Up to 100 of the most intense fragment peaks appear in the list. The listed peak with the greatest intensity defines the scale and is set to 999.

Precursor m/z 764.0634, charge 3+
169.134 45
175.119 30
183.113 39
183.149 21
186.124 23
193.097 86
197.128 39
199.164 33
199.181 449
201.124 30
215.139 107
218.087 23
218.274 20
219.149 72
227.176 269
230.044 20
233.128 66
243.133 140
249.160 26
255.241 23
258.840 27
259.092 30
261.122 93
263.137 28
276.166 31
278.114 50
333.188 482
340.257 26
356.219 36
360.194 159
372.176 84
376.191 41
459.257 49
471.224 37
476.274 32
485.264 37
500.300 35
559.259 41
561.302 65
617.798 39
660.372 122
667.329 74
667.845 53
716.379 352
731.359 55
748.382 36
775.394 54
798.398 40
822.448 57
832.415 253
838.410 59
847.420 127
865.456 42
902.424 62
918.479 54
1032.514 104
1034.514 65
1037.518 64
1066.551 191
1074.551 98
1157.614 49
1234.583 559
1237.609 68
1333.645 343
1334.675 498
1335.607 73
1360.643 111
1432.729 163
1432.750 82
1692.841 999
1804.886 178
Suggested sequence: IILEEPYVVC[+57.0215]NKGDVLD[+57.0215]TR (confidence 55%); or other (confidence 45%)
Peak assignments: [(175.12, "y1+"), (276.17, "y2+"), (561.30, "y4+"), (660.37, "y5+"), (775.39, "y6+"), (832.42, "y7+"), (1074.55, "y9+"), (1234.58, "y10+"), (617.80, "y10++"), (1333.65, "y11+"), (667.33, "y11++"), (1432.73, "y12+"), (798.40, "y13++"), (1692.84, "y14+"), (1032.51, "y17++"), (227.18, "b2+"), (340.26, "b3+"), (865.46, "b15++"), (838.41, "y14-NH3++"), (1804.89, "y15-NH3+"), (902.42, "y15-H2O++"), (199.18, "a2+"), (186.12, "internal KG"), (215.14, "internal LE-CO"), (233.13, "internal PY-CO"), (243.13, "internal LE"), (259.09, "internal EE"), (261.12, "internal PY"), (263.14, "internal YV"), (356.22, "internal ILE"), (360.19, "internal PYV"), (372.18, "internal LEE"), (485.26, "internal ILEE")]

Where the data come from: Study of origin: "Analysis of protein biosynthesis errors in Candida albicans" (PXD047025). Taxonomy: Candida albicans. Proteolysis: trypsin. The experiment used Q Exactive as its mass spectrometer.